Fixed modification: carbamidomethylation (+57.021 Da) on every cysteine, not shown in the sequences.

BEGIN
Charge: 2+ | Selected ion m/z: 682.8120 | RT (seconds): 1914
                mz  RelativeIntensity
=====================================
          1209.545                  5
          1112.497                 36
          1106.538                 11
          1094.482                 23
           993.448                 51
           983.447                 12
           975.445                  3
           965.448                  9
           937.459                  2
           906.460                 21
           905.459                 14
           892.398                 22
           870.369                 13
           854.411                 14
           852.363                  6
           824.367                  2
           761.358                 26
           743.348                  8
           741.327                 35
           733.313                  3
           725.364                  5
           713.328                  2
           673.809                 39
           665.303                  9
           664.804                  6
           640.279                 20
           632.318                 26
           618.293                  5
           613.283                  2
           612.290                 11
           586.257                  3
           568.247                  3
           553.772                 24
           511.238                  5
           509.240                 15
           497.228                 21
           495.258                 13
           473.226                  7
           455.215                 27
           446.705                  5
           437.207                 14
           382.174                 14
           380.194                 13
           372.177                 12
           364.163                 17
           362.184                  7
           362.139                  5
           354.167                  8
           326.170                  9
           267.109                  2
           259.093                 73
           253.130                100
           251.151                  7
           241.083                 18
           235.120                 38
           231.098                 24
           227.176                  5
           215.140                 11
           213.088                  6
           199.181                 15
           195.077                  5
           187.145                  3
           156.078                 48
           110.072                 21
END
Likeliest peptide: EEITMEHLEPH
Estimated confidence: confident, 99%
Molecular formula: C58H89N15O21S
Calculated monoisotopic mass: 1363.6078 Da
Precursor error: +1.2 ppm
Explained intensity: 81%
Backbone bonds with an ion: 10 of 10
Stretches of unproven order: none
Ions assigned: y1 = 156.08, y2 = 253.13, y3 = 382.17, y4 = 495.26, y5 = 632.32, y6 = 761.36, y7 = 892.40, y7++ = 446.71, y8 = 993.45, y8++ = 497.23, y9 = 1106.54, y9++ = 553.77, y10++ = 618.29, b2 = 259.09, b3 = 372.18, b4 = 473.23, b6 = 733.31, b7 = 870.37, b8 = 983.45, b9 = 1112.50, b10 = 1209.55, y2-H2O = 235.12, y3-H2O = 364.16, y6-H2O = 743.35, y8-H2O = 975.45, b2-H2O = 241.08, b3-H2O = 354.17, b4-H2O = 455.22, b5-H2O = 586.26, b7-H2O = 852.36, b8-H2O = 965.45, b9-H2O = 1094.48, a2 = 231.10, prec-H2O++ = 673.81, int IT-CO = 187.15, int IT = 215.14, int HL = 251.15, int EH = 267.11, int TME = 362.14, int EHL-H2O = 362.18, int EHL = 380.19, int EHLE = 509.24, int MEHL = 511.24, H immonium = 110.07

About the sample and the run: Species sampled: Homo sapiens. Fragmentation mode: HCD.